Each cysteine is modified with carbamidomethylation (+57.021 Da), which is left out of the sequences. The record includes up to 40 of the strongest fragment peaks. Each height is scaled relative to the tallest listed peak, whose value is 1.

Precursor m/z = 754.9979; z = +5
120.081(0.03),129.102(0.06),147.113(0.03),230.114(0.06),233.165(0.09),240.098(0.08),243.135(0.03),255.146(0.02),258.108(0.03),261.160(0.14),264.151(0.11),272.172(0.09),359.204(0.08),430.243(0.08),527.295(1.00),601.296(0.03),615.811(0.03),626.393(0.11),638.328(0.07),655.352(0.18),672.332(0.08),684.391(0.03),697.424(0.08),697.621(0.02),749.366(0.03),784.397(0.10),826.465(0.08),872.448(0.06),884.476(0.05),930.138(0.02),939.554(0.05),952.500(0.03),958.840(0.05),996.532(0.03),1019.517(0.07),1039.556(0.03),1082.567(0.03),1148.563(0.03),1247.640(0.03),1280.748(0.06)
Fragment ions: 272.172 = y2; 359.204 = y3; 430.243 = y4; 527.295 = y5; 264.151 = y5(2+); 655.352 = y6; 784.397 = y7; 255.146 = y2-NH3; 638.328 = y6-NH3; 230.114 = internal-QE-CO; 240.098 = internal-QE-H2O; 243.135 = internal-LE; 258.108 = internal-QE; 120.081 = imm(F)
Leading candidate: IKDFPRFQETTKLSIRDPEQGLEGSLEQPASPR at M+1 [toss-up, 60%]

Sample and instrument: Species of origin: Homo sapiens. Proteolysis was carried out with trypsin. Fragment ions were generated by HCD.